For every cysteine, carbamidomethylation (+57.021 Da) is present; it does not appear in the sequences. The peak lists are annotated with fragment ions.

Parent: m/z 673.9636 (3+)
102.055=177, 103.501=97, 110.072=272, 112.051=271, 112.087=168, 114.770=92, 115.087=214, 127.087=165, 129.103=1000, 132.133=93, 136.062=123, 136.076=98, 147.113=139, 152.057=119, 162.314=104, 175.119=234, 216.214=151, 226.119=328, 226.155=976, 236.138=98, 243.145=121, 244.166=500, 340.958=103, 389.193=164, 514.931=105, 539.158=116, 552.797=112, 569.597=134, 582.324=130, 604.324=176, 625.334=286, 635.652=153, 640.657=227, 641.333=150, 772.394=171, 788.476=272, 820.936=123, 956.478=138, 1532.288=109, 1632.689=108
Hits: none found

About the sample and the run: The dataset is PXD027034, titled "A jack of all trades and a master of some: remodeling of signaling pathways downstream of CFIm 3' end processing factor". The sample analysed here came from Homo sapiens. Recorded for this sample: material: cultured cells (cell line). The mass spectrometer used for acquisition was Q Exactive HF.